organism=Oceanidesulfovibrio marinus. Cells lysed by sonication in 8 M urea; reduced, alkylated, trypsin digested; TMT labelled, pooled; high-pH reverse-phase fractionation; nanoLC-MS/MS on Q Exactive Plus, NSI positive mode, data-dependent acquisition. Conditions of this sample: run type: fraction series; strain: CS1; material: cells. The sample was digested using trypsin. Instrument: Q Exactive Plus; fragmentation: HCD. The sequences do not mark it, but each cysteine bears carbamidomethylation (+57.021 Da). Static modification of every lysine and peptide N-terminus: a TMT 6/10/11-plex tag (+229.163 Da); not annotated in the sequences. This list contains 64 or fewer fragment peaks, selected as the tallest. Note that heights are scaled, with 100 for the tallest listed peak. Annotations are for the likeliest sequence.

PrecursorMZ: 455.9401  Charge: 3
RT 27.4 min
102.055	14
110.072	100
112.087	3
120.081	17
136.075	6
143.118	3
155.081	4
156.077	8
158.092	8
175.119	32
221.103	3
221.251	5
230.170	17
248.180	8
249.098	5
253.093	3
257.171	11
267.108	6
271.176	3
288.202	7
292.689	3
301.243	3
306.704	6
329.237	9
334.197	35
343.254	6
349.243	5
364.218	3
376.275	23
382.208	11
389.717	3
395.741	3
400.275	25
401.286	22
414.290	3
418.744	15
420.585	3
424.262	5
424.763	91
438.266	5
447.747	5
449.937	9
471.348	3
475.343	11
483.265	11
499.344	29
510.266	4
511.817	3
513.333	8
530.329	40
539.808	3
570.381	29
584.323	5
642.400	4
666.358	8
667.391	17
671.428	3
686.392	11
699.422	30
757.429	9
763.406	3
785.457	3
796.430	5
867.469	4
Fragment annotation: 110.072 [H immonium], 530.329 [y(4)], 334.197 [y(5)(2+)], 175.119 [y(1)], 699.422 [b(5)], 499.344 [b(3)], 570.381 [b(4)], 400.275 [b(2)], 401.286 [y(3)], 667.391 [y(5)], 230.170 [intact tag], 418.744 [b(6)(2+)], 102.055 [E immonium], 483.265 [b(7)(2+)], 329.237 [b(1)], 449.937 [prec-H2O(3+)], 158.092 [y(1)-NH3], 288.202 [y(2)], 267.108 [EH internal], 249.098 [EH-H2O internal], 796.430 [y(6)], 867.469 [y(7)], 671.428 [a(5)], 271.176 [y(2)-NH3], 471.348 [a(3)], 539.808 [b(8)(2+)], 301.243 [a(1)], 112.087 [R-NH3 immonium], 389.717 [y(6)-H2O(2+)]
First choice: VAVAEHELIR, 0.99
PTMs: only the fixed ones; Chemical formula: C58[13C]4H105N16[15N]O17; Theoretical neutral mass: 1364.7979 Da; Intensity explained: 61%; Measured neutral mass: 1364.798 Da; Specificity: one end was not made by the enzyme